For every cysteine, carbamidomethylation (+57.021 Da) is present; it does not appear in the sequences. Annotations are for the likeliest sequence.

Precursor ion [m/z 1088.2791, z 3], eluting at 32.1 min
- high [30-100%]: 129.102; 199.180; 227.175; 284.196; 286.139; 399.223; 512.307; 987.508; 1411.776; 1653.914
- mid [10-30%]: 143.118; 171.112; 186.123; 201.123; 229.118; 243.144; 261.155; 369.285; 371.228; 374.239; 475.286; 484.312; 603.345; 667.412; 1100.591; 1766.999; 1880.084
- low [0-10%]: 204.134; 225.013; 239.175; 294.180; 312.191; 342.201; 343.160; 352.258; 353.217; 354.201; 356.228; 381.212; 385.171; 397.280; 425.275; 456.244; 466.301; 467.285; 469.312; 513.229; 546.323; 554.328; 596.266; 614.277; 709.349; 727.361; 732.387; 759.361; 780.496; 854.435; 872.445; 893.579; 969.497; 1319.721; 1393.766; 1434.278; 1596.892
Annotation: y2 at 204.134, y3 at 261.155, y4 at 374.239, y5 at 475.286, y6 at 546.323, y7 at 603.345, y8 at 732.387, y11 at 987.508, y12 at 1100.591, y15 at 1411.776, y17 at 1596.892, y18 at 1653.914, y19 at 1766.999, y20 at 1880.084, y29^2 at 1319.721, b2 at 227.175, b3 at 284.196, b4 at 397.280, b5 at 512.307, y1-H2O at 129.102, y2-H2O at 186.123, y3-H2O at 243.144, y4-H2O at 356.228, y10-H2O at 872.445, y11-H2O at 969.497, y15-H2O at 1393.766, a2 at 199.180, a4 at 369.285, a5 at 484.312, int IG-CO at 143.118, int IG at 171.112, int ID-CO at 201.123, int ID at 229.118, int GID at 286.139, int PTI-H2O at 294.180, int PTI at 312.191, int IDL at 342.201, int PSAE at 385.171, int IGID at 399.223, int PTII at 425.275, int PSAEGA at 513.229
Top hit: IIGIDLGTSNSAAAVLIGGKPTIIPSAEGATIGGK [99%]
Mods: none
Formula: C144H248N38O47
Error: -0.9 ppm
Bond coverage: 19 of 34
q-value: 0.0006
From protein: Chaperone protein DnaK (hsp70, Q1Q6N6)
Species: Kuenenia stuttgartiensis
Observed mass: 3261.815 Da
Order taken from the database: G7-V15, G19-K20, P21-I23, P25-A27, G34-K35

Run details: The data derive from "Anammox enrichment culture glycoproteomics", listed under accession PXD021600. Organisms in this study: Candidatus Kuenenia stuttgartensis and Candidatus Brocadia sapporoensis. Proteolysis: trypsin. Recorded with HCD fragmentation (instrument: Q Exactive).